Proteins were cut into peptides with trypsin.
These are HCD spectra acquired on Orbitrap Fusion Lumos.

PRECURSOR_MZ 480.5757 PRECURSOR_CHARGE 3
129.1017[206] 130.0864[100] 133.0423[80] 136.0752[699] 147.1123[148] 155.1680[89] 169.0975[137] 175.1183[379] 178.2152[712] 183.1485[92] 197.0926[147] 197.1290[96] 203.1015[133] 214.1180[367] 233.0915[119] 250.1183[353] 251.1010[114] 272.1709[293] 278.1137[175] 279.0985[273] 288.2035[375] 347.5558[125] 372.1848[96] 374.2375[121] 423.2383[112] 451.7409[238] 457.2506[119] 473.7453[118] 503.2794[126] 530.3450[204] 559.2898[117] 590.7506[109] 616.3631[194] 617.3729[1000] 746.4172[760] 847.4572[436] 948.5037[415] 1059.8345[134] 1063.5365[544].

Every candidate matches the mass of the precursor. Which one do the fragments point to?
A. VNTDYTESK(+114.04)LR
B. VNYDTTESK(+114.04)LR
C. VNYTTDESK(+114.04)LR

B fits best. Number of matched b and y ions: 7 for A, 9 for B and 7 for C.

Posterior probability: 0.99
Interpreted peaks: 136.0752 = Imm-Y | 175.1183 = y1 | 197.0926 = b2-NH3 | 203.1015 = int TT | 214.1180 = b2 | 250.1183 = int NY-CO | 251.1010 = int YD-CO | 278.1137 = int NY | 279.0985 = int YD | 288.2035 = y2 | 530.3450 = y3 | 617.3729 = y4 | 746.4172 = y5 | 847.4572 = y6 | 948.5037 = y7 | 1063.5365 = y8